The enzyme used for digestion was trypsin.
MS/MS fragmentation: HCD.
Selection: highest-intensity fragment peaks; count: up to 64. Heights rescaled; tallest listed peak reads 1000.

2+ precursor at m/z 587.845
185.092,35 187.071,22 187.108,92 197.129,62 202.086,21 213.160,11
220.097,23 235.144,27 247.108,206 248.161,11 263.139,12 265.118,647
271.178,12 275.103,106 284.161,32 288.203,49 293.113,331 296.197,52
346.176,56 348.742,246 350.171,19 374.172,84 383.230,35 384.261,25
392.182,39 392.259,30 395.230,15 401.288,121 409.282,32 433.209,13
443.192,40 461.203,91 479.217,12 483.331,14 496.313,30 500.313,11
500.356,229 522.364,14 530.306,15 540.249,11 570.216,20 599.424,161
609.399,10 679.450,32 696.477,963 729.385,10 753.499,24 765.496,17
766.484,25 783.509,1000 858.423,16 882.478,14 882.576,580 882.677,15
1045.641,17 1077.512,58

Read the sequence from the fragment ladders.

The uncharged mass of the precursor at m/z 587.845 (2+) is 1173.675 Da.

y series | from C-terminus | start H2O + H+ (19.018):
y2 288.203: +269.185 = tentatively L/I + R, order unknown
y3 401.288: +113.085 = L/I
y4 500.356: +99.068 = V
y5 599.424: +99.068 = V
y6 696.477: +97.053 = P
y7 783.509: +87.032 = S
y8 882.576: +99.067 = V
y9 1045.641: +163.065 = Y
Going from the last y ion to the whole peptide (MH+): 129.04 = E

b fragments, read from the N-terminus, starting with one proton (1.007):
b2 293.113: +292.106 = tentatively E + Y, order unknown
b3 392.182: +99.069 = V
b4 479.217: +87.035 = S

Result: EYVSPVVL[gap 269.185], incomplete where a mass is shown. I and L are not distinguished.

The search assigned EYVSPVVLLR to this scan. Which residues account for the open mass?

269.185 Da is LR, whose residues add up to 269.185.
Its calculated mass is 1173.676 Da, and the precursor gives 1173.675.

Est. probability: 0.99
Interpreted peaks:
m/z 185.092: internal-SP
m/z 187.108: internal-VS
m/z 197.129: internal-PV
m/z 213.160: internal-VL
m/z 235.144: internal-YV-CO
m/z 263.139: internal-YV
m/z 265.118: a2
m/z 271.178: y2-NH3
m/z 275.103: b2-H2O
m/z 284.161: internal-VSP
m/z 288.203: y2
m/z 293.113: b2
m/z 296.197: internal-PVV
m/z 348.742: y6++
m/z 350.171: internal-YVS
m/z 374.172: b3-H2O
m/z 383.230: internal-VSPV
m/z 384.261: y3-NH3
m/z 392.182: b3
m/z 392.259: y7++
m/z 401.288: y3
m/z 409.282: internal-PVVL
m/z 461.203: b4-H2O
m/z 479.217: b4
m/z 483.331: y4-NH3
m/z 500.356: y4
m/z 522.364: internal-PVVLL
m/z 599.424: y5
m/z 679.450: y6-NH3
m/z 696.477: y6
m/z 765.496: y7-H2O
m/z 766.484: y7-NH3
m/z 783.509: y7
m/z 882.576: y8
m/z 1045.641: y9